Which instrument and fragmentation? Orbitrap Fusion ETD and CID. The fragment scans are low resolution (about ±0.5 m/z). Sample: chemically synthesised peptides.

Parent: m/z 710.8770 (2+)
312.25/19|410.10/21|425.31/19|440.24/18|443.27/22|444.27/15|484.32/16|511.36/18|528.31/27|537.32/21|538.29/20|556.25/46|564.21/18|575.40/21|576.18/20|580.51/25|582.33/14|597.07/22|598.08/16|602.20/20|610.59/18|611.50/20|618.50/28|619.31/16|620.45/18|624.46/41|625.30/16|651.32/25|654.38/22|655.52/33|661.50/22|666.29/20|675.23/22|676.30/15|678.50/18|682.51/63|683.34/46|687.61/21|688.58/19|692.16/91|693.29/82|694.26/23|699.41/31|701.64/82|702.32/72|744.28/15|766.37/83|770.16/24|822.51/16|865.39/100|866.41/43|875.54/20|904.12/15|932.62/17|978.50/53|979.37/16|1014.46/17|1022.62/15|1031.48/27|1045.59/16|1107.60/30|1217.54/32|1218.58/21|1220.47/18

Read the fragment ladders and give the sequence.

Precursor m/z 710.8770 at 2+ works out to 1419.739 Da neutral mass.

For the y series, read from the C-terminus and start from water plus a proton (19.018):
y(n) 537.32: +518.30 = an unassigned stretch
y(n) 651.32: +114.00 = N
y(n) 766.37: +115.05 = D
y(n) 865.39: +99.02 = V
y(n) 978.50: +113.11 = L/I
y(n) 1107.60: +129.10 = E
y(n) 1220.47: +112.87 = L/I
From the last y ion to the intact peptide (MH+): 200.28 = maybe A + E, or L/I + S, or T + V; order not shown

b ions: N-terminus first, starting mass one proton (1.007):
b(n) 443.27: +442.26 = an unassigned stretch
b(n) 556.25: +112.98 = L/I
b(n) 655.52: +99.27 = V
b(n) 1031.48: +375.96 = an unassigned stretch
b(n) 1217.54: +186.06 = W
Spacing between the final b ion and MH+ minus water: 185.20 = maybe A + N, or G + K/Q; order not shown

The complement of y 537.32 lies 147.05 from b 1031.48: F

So far the sequence reads <gap 200.28>LELVDNFW<gap 185.20>, with masses in place of the unread parts. Leu and Ile weigh the same, so both are written L.

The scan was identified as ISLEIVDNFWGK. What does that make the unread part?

200.28 Da is IS, whose residues add up to 200.116.
185.20 Da is GK, whose residues add up to 185.116.
Total: 1419.740 Da calculated, 1419.739 Da from the precursor.

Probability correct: 0.99
Labelled peaks:
- 537.32: y4
- 651.32: y5 +N
- 766.37: y6 +D
- 865.39: y7 +V
- 978.50: y8 +I
- 1107.60: y9 +E
- 1220.47: y10 +L
- 654.38: y11^2 +S
- 443.27: b4
- 556.25: b5 +I
- 655.52: b6 +V
- 1031.48: b9 +DNF
- 1217.54: b10 +W
- 425.31: b4-H2O
- 1014.46: b9-NH3
- 528.31: a5
- 701.64: precursor-H2O^2
- 866.41: y7+i
- 979.37: y8+i
- 1218.58: b10+i